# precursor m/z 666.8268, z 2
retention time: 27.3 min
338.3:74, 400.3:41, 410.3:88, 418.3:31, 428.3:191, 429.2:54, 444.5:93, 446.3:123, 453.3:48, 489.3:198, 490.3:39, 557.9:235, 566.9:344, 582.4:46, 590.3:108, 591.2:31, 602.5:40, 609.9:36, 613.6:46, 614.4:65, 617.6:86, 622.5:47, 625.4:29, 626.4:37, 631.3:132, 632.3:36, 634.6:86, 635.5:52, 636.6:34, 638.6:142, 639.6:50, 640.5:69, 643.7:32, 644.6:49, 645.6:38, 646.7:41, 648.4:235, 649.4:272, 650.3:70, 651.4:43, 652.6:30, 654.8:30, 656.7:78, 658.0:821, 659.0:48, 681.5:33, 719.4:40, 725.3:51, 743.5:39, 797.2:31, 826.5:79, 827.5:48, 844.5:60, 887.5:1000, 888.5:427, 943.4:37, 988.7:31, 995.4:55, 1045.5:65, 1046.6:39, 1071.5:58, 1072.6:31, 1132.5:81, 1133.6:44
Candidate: SISGTPAETPAC(+71.04)K, more likely than not, 70%
Peaks accounted for: 418.3 (a(5)) | 428.3 (b(5)-H2O) | 429.2 (b(5)-H2O isotope) | 444.5 (y(8)++) | 446.3 (b(5)) | 489.3 (y(4)) | 490.3 (y(4) isotope) | 557.9 (y(11)-H2O++) | 566.9 (y(11)++) | 590.3 (y(5)) | 591.2 (y(5) isotope) | 614.4 (b(7)) | 658.0 (p-H2O++) | 719.4 (y(6)) | 725.3 (b(8)-H2O) | 743.5 (b(8)) | 826.5 (b(9)-H2O) | 827.5 (b(9)-H2O isotope) | 844.5 (b(9)) | 887.5 (y(8)) | 888.5 (y(8) isotope) | 1045.5 (y(10)) | 1046.6 (y(10) isotope) | 1132.5 (y(11)) | 1133.6 (y(11) isotope)

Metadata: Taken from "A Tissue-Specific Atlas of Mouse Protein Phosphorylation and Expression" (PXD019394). Sample from Mus musculus. Experimental condition: run type: fraction series; material: brain; extract: whole proteome, in-gel tryptic digest; fraction: 1. The protein sample was treated with trypsin for digestion. Fragmentation by CID; spectra measured on LTQ Orbitrap. Fragments were measured at unit resolution, so match them within 0.5 m/z.